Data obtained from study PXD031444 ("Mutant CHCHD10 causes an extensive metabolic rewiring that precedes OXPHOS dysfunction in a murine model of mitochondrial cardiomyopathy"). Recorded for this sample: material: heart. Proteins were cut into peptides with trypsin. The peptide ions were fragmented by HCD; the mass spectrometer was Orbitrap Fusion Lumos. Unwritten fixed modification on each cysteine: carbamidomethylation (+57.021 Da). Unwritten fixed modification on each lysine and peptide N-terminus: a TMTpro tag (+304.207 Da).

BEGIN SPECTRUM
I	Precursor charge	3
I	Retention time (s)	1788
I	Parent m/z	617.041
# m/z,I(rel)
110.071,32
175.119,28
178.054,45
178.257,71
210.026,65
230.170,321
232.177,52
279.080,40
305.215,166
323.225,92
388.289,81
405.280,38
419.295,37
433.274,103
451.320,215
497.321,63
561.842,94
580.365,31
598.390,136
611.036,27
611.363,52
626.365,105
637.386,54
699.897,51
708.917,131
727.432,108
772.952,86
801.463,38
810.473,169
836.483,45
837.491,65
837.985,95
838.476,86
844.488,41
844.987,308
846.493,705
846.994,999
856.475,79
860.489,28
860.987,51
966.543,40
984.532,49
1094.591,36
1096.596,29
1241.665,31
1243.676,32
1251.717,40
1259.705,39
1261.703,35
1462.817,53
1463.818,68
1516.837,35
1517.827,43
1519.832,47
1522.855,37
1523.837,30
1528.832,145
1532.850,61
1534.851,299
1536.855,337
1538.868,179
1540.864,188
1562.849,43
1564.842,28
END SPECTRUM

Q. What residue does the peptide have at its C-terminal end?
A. Lysine, i.e. K.

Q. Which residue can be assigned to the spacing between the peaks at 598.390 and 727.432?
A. Subtraction gives 129.042, which matches the residue mass of glutamate (E) (129.043).

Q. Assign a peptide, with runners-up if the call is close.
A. QKQEEFK - confident, 99%

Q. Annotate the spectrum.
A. y1 = 451.32, tag ion = 305.22, y2 = 598.39, y6^2+ = 708.92, y3 = 727.43, b5^2+ = 626.37, b1 = 433.27, b4^2+ = 561.84, y4 = 856.48, b3^2+ = 497.32, precursor-NH3^3+ = 611.36, b6^2+ = 699.90, y5 = 984.53, b5 = 1251.72, a1 = 405.28, precursor-H2O^3+ = 611.04

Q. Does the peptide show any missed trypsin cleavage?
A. Yes: after K2 (1 in all).

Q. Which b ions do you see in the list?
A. b1, b3, b4, b5 and b6.

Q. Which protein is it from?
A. Eukaryotic translation initiation factor 5B (Eif5b, Q05D44), residues 1075 to 1081.